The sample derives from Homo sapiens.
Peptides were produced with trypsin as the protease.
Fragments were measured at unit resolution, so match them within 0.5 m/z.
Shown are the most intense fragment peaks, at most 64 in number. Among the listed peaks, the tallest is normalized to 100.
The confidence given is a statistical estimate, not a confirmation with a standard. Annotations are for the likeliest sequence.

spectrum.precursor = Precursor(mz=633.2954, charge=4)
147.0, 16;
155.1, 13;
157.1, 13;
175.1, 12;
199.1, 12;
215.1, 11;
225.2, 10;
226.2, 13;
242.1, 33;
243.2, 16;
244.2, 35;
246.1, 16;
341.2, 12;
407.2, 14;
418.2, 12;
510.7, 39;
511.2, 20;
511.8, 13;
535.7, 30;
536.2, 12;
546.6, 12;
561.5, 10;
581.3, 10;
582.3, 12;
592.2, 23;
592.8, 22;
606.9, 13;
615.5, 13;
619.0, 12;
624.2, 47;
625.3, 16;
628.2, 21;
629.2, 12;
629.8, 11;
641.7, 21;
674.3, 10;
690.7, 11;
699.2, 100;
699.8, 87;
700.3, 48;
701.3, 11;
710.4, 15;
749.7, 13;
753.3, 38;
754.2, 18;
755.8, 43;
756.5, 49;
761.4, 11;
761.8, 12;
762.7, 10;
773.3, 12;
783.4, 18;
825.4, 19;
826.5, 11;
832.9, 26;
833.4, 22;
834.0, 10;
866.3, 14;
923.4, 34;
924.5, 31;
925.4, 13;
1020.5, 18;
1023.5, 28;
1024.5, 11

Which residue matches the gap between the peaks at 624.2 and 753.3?
Difference 129.1, in line with glutamate (E) (residue mass 129.0).

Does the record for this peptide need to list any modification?
Yes, the peptide is modified: carbamidomethylation on C2, carbamidomethylation on C9 and carbamidomethylation on C19.

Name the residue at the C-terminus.
The residue is lysine (K).

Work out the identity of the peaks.
147.0: y1 +K
244.2: y2 +P
407.2: y3 +Y
624.2: y5 +GC[Carbamidomethyl]
753.3: y6 +E
866.3: y7 +L
923.4: y8 +G
1020.5: y9 +P
510.7: y9++
674.3: y12++ +VDL
418.2: b3 +TC[Carbamidomethyl]R
773.3: b7
535.7: b9++ +HC[Carbamidomethyl]
592.2: b10++ +L
641.7: b11++ +V
699.2: b12++ +D
755.8: b13++ +L
832.9: b15++ +PG
226.2: y2-H2O
625.3: y5 M+1
754.2: y6 M+1

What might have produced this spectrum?
TC[Carbamidomethyl]RNPSGHC[Carbamidomethyl]LVDLPGLEGC[Carbamidomethyl]YPK, probability 99%